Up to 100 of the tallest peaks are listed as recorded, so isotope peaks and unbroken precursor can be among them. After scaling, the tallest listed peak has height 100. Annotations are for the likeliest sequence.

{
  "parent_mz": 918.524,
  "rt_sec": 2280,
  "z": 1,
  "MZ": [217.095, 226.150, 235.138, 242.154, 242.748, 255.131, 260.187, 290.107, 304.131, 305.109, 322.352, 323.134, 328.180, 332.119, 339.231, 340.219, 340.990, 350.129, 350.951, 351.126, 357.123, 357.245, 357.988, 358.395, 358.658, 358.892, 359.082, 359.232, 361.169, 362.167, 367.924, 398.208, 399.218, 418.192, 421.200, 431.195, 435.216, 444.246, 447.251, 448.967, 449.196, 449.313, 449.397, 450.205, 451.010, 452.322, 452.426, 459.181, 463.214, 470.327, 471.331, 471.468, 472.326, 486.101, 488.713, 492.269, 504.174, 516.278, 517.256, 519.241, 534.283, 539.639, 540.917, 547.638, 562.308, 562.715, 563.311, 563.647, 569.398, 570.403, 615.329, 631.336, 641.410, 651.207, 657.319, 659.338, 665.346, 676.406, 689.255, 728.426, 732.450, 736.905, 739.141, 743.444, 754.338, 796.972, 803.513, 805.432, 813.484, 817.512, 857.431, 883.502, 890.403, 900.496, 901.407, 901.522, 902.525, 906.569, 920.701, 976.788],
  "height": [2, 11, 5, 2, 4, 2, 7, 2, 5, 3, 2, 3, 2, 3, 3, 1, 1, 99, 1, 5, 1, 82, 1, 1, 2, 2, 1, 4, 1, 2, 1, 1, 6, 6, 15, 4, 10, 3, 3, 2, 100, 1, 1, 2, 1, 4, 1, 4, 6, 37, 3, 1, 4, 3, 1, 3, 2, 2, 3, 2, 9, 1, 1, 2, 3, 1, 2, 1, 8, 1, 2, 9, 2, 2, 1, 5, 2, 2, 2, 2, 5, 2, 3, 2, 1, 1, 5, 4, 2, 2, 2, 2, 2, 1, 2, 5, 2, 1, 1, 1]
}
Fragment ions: 260.187 y(2) +KL, 357.245 y(3) +P, 470.327 y(4) +L, 569.398 y(5) +V, 732.450 y(6) +Y, 803.513 y(7) +A, 350.129 b(3) +DAY, 449.196 b(4) +V, 659.338 b(6) +LP, 339.231 y(3)-H2O, 452.322 y(4)-H2O, 431.195 b(4)-H2O, 421.200 a(4), 631.336 a(6), 900.496 parent-H2O, 901.522 parent-NH3, 226.150 internal PK, 447.251 internal AYVL, 351.126 b(3) iso1, 450.205 b(4) iso1, 471.331 y(4) iso1, 570.403 y(5) iso1, 902.525 parent-NH3 iso1
Peptide call: DAYVLPKL
Match confidence: 99%
Elemental formula: C44H71N9O12 | Theoretical neutral mass: 917.5222 Da | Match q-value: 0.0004 | Precursor neutral mass: 917.517 Da | Order not fixed by the main ion series: K7-L8

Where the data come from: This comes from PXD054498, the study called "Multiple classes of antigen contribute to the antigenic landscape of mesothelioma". Species of origin: Homo sapiens. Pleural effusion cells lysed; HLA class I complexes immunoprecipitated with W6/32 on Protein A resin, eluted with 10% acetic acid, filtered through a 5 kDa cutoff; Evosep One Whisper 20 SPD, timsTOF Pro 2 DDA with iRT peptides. Sample details: material: pleural effusion cells; clinical group: epithelioid malignant pleural mesothelioma; extract: HLA class I peptides (W6/32 immunoprecipitation). The peptides went into the measurement without being digested by a protease. Run on Bruker Daltonics timsTOF series.